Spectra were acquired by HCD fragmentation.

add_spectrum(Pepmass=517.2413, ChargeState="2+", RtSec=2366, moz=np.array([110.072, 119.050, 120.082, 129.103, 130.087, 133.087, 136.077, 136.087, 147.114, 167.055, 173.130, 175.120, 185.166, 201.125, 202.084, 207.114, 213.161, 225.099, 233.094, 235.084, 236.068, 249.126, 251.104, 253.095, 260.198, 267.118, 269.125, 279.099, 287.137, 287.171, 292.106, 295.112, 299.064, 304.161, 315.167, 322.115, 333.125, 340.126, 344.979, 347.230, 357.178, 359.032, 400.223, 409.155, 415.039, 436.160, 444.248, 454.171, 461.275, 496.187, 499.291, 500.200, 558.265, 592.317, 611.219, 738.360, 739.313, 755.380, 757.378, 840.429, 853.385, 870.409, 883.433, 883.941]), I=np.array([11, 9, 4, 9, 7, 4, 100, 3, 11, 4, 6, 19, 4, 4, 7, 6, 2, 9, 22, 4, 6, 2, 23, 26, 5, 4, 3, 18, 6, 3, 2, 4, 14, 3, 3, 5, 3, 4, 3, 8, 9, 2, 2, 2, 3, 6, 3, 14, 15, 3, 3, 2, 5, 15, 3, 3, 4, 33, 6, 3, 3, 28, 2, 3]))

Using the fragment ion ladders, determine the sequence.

Precursor m/z = 517.2413, charge = 2+, neutral mass = 1032.468 Da.

Starting from water plus a proton (19.018), the y series reads from the C-terminus:
y1 147.114: +128.096 = K
y2 260.198: +113.084 = L/I
y3 347.230: +87.032 = S
y4 461.275: +114.045 = N
y5 592.317: +131.042 = M
y6 755.380: +163.063 = Y
y7 870.409: +115.029 = D
Spacing between the final y ion and MH+: 163.07 = Y

The peptide matched here is YDYMNSLK; its mass is calculated as 1032.459 Da. The ladders do not distinguish L from I.

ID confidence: confident
Peak identities: y(1)+ +K = 147.114, y(2)+ +L = 260.198, y(3)+ +S = 347.230, y(4)+ +N = 461.275, y(5)+ +M = 592.317, y(6)+ +Y = 755.380, y(7)+ +D = 870.409, b(2)+ +YD = 279.099, y(1)-H2O+ = 129.103, y(1)-NH3+ = 130.087, y(4)-NH3+ = 444.248, y(6)-NH3+ = 738.360, y(7)-NH3+ = 853.385, a(2)+ = 251.104, int SL-CO = 173.130, int SL = 201.125, int NS = 202.084, int YM-CO = 267.118, int YM = 295.112, int NSL = 315.167, int MNS = 333.125, int YMN = 409.155, int YMNS = 496.187, imm. Y = 136.077